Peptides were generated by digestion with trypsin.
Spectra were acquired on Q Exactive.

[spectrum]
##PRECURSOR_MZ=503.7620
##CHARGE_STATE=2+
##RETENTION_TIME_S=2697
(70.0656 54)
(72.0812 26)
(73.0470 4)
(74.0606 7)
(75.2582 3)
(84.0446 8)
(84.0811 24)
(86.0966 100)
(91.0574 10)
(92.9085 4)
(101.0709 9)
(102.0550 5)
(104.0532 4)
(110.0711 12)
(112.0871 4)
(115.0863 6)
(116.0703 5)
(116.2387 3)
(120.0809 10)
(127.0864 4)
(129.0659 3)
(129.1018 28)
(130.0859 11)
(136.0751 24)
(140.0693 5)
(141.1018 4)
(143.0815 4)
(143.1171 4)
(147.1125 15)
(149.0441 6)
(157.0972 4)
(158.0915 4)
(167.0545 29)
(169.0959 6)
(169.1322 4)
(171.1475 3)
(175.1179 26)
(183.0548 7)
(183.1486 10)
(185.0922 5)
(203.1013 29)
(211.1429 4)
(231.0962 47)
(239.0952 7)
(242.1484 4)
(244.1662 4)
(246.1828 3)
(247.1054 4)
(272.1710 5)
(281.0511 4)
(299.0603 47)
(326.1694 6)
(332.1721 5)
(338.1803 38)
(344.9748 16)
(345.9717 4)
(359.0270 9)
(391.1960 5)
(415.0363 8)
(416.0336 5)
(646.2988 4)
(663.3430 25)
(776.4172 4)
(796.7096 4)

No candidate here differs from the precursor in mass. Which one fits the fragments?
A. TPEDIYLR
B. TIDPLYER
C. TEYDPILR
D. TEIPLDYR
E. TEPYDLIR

Option D.

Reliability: very likely
Peak labels: 70.0656 -> immonium P, 74.0606 -> a1, 84.0446 -> immonium E-H2O, 86.0966 -> immonium L/I, 102.0550 -> immonium E, 112.0871 -> immonium R-NH3, 136.0751 -> immonium Y, 158.0915 -> y1-NH3, 175.1179 -> y1, 183.1486 -> IP-CO internal, 203.1013 -> a2, 211.1429 -> IP internal, 231.0962 -> b2, 326.1694 -> b3-H2O, 332.1721 -> y5++, 338.1803 -> y2, 663.3430 -> y5